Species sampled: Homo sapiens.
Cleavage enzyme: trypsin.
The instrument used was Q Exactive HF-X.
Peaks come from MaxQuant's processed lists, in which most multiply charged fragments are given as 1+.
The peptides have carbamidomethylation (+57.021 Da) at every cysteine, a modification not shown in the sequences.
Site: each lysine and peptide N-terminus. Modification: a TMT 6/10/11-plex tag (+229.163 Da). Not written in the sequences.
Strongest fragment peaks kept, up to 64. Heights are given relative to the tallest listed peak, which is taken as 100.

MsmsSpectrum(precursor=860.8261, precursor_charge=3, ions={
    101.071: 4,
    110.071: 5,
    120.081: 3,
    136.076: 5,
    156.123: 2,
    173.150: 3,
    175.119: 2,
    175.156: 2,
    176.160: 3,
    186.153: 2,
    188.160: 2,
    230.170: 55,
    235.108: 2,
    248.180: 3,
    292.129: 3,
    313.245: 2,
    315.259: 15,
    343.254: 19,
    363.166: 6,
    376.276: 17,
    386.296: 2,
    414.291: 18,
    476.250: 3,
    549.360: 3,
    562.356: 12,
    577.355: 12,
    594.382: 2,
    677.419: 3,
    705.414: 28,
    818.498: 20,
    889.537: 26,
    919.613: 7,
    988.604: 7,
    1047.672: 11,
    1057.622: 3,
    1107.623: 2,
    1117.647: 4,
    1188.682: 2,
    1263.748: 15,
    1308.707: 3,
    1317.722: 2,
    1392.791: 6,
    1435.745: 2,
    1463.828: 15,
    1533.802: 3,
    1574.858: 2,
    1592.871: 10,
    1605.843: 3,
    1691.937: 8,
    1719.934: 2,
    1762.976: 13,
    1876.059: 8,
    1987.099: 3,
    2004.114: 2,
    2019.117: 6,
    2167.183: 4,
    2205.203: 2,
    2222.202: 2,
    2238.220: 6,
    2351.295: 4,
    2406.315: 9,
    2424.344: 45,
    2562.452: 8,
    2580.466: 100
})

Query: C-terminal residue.
The residue is lysine (K).

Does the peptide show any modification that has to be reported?
No, there is none to report.

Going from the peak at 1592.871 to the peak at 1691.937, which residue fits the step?
The peaks are 99.066 apart, matching valine (V) with residue mass 99.068.

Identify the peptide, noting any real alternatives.
  IAYQLAVEAESEQKWK (0.99)

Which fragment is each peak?
101.07 (imm Q) | 136.08 (imm Y) | 230.17 (intact tag) | 235.11 (internal-AY) | 292.13 (internal-YQ) | 315.26 (a1) | 343.25 (b1) | 363.17 (internal-AYQ) | 376.28 (y1) | 386.30 (a2) | 414.29 (b2) | 476.25 (internal-AYQL) | 549.36 (a3) | 562.36 (y2) | 577.36 (b3) | 677.42 (a4) | 705.41 (b4) | 818.50 (b5) | 889.54 (b6) | 919.61 (y3) | 988.60 (b7) | 1047.67 (y4) | 1117.65 (b8) | 1188.68 (b9) | 1263.75 (y6) | 1317.72 (b10) | 1392.79 (y7) | 1463.83 (y8) | 1533.80 (b12) | 1574.86 (y9-H2O) | 1592.87 (y9) | 1691.94 (y10) | 1762.98 (y11) | 1876.06 (y12) | 1987.10 (y13-NH3) | 2004.11 (y13) | 2019.12 (b14) | 2167.18 (y14) | 2205.20 (b15) | 2238.22 (y15) | 2580.47 (precursor)

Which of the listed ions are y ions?
y1, y2, y3, y4, y6, y7, y8, y9, y10, y11, y12, y13, y14 and y15.

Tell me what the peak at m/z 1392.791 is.
What appears at m/z 1392.791 is y7, namely the last 7 residues (ESEQKWK), charge 1+.